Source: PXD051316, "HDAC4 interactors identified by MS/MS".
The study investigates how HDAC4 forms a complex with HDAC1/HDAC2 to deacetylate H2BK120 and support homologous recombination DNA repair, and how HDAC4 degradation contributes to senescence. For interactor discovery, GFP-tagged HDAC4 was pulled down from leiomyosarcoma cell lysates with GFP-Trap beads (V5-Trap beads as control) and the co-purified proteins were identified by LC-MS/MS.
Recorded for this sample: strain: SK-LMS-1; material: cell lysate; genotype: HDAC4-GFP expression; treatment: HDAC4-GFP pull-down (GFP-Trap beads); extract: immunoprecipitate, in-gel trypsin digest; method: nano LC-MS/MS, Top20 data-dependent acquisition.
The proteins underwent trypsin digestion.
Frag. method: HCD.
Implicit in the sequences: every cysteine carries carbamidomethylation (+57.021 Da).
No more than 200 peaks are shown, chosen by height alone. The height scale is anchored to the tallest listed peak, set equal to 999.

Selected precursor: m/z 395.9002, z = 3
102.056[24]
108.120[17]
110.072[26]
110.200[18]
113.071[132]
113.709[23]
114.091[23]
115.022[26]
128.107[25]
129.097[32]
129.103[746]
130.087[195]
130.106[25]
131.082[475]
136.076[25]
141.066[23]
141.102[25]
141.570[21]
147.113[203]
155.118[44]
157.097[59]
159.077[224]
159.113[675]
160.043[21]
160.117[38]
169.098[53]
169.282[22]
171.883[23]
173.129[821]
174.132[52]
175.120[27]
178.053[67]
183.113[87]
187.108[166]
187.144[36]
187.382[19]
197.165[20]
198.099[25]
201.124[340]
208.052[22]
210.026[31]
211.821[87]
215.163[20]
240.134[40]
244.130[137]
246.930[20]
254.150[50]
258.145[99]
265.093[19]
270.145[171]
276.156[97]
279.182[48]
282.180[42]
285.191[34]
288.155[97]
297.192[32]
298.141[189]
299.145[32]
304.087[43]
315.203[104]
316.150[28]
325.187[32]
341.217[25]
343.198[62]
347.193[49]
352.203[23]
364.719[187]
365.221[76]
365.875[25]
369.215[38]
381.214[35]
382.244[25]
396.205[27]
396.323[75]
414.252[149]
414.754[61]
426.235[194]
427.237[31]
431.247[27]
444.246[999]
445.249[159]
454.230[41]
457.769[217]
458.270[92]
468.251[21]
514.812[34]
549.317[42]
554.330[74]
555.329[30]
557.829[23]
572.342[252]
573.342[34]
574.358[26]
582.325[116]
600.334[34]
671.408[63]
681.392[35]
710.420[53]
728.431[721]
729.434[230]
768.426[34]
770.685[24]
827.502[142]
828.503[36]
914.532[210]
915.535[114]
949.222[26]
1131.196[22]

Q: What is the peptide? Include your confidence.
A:
1. ASLSVGVKPAEK | very strong

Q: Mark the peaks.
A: 444.246 = y4 | 173.129 = int. SL-CO | 129.103 = y1-H2O | 728.431 = y7 | 159.113 = int. SV-CO | 131.082 = a2 | 201.124 = int. SL | 572.342 = y5 | 729.434 = y7 isotope | 159.077 = b2 | 457.769 = y9++ | 914.532 = y9 | 147.113 = y1 | 130.087 = y1-NH3 | 426.235 = y4-H2O | 298.141 = int. PAE | 364.719 = y7++ | 270.145 = int. SLS-H2O | 187.108 = int. SV | 445.249 = y4 isotope | 414.252 = y8++ | 827.502 = y8 | 244.130 = int. SVG | 915.535 = y9 isotope | 258.145 = y2-H2O | 276.156 = y2 | 288.155 = int. SLS | 458.270 = y9++ isotope | 183.113 = int. SL-H2O | 365.221 = y7++ isotope | 554.330 = y5-H2O | 671.408 = y6 | 343.198 = int. SVGV | 414.754 = y8++ isotope | 157.097 = int. VG | 169.098 = int. PA | 710.420 = y7-H2O | 174.132 = int. SL-CO isotope | 254.150 = b3-H2O | 347.193 = y3 | 549.317 = y11-NH3++ | 160.117 = int. SV-CO isotope | 828.503 = y8 isotope | 573.342 = y5 isotope | 285.191 = int. GVK | 299.145 = int. PAE isotope | 297.192 = int. KPA | 427.237 = y4-H2O isotope | 555.329 = y5-H2O isotope | 382.244 = int. GVKP | 130.106 = y1-H2O isotope | 141.102 = int. PA-CO | 102.056 = imm E | 141.066 = b2-H2O | 557.829 = y11++

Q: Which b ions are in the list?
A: b2.

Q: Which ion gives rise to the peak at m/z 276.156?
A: m/z 276.156, ion y2, the last 2 residues (EK), charge 1+.

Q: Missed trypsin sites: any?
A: No.

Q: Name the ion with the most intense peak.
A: That's y4 at m/z 444.246, in other words the last 4 residues (PAEK), charge 1+.